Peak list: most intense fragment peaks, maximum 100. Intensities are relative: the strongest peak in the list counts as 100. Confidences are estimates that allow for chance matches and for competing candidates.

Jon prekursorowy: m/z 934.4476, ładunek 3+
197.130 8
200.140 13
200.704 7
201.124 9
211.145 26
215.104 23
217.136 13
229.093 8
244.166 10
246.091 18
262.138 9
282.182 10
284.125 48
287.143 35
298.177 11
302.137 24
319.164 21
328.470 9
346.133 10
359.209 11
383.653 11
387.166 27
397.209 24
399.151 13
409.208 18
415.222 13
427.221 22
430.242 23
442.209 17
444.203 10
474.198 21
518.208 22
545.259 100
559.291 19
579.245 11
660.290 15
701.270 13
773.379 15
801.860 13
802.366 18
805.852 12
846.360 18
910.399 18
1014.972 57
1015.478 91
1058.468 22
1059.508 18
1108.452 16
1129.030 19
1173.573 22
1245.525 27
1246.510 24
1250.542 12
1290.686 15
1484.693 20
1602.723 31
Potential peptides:
1. DVSLMNLPLSEPFIHFDWDPEGDK - 0.99
Mods: none
Elemental formula: C128H185N29O40S
Precursor error: +5.5 ppm
Share of listed intensity explained: 58%
Bond coverage: 12 of 23
Residues the ladder does not order: D1-V2, M5-N6, P8-E11, P12-I14, F16-D17, W18-D19, P20-E21, D23-K24
Peak assignments: 201.124 [SL internal]; 211.145 [LP internal]; 215.104 [b2]; 246.091 [MN internal]; 262.138 [y2]; 284.125 [b3-H2O]; 298.177 [PLS internal]; 302.137 [b3]; 319.164 [y3]; 397.209 [b4-H2O]; 399.151 [DPEG internal]; 415.222 [b4]; 427.221 [PLSE internal]; 545.259 [y5]; 660.290 [b6]; 773.379 [b7]; 801.860 [y13++]; 802.366 [y13++ iso1]; 846.360 [y7]; 1014.972 [y17++]; 1015.478 [y17++ iso1]; 1108.452 [y9]; 1129.030 [b19++]; 1245.525 [y10]; 1602.723 [y13]

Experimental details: Digest: trypsin. Method used for fragmentation: HCD.